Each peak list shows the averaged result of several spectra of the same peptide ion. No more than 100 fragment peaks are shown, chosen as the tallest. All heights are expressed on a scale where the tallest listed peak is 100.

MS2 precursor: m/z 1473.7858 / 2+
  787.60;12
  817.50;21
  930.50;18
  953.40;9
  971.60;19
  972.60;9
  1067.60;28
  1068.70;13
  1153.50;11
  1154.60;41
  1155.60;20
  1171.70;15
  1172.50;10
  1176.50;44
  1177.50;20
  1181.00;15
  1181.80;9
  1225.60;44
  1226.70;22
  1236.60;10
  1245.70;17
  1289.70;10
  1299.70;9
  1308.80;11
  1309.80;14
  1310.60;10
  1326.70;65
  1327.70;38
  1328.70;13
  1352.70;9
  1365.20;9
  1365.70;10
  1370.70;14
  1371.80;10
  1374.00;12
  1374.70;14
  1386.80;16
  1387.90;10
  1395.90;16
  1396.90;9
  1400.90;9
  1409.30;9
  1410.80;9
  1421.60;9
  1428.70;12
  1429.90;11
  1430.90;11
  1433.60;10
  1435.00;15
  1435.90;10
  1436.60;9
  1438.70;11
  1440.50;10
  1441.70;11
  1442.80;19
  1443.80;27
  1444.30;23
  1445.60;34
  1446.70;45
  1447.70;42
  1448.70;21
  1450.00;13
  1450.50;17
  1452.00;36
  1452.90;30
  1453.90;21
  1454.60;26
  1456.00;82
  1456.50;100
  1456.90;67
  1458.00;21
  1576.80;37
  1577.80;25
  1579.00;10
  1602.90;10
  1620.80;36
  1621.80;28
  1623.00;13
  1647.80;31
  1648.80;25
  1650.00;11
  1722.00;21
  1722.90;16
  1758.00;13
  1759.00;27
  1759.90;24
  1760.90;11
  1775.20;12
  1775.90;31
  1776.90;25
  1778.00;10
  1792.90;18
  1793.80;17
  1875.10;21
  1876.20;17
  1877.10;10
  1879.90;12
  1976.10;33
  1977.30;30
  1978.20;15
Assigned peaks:
m/z 817.50: y7
m/z 930.50: y8
m/z 971.60: b9
m/z 972.60: b9 iso1
m/z 1067.60: y9
m/z 1068.70: y9 iso1
m/z 1154.60: y10
m/z 1155.60: y10 iso1
m/z 1171.70: b11
m/z 1172.50: b11 iso1
m/z 1225.60: y11
m/z 1226.70: y11 iso1
m/z 1299.70: b12
m/z 1309.80: y24^2
m/z 1326.70: y12
m/z 1327.70: y12 iso1
m/z 1352.70: b13-H2O
m/z 1370.70: b13
m/z 1371.80: b13 iso1
m/z 1446.70: y13-NH3
m/z 1447.70: y13-NH3 iso1
m/z 1576.80: y14
m/z 1577.80: y14 iso1
m/z 1602.90: b15-H2O
m/z 1620.80: b15
m/z 1621.80: b15 iso1
m/z 1647.80: y15
m/z 1648.80: y15 iso1
m/z 1722.00: b16
m/z 1722.90: b16 iso1
m/z 1775.90: y16
m/z 1776.90: y16 iso1
m/z 1792.90: b17
m/z 1793.80: b17 iso1
m/z 1875.10: y17
m/z 1876.20: y17 iso1
m/z 1879.90: b18
m/z 1976.10: y18
Best candidate: LSKEETVLATVQALHTASHLSQQADLR
Estimated confidence: high, 99%
Alternative assignments: none
Calculated monoisotopic mass: 2945.5570 Da | Intensity explained: 44% | Bond coverage: 12 of 26 | Protein match: Dolichyl-diphosphooligosaccharide--protein glycosyltransferase subunit 2 (Rpn2, P25235) | Location: 152-178

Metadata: The sample under study is from Rattus norvegicus. Precursors were fragmented using CID. Fragments were measured at unit resolution, so match them within 0.5 m/z.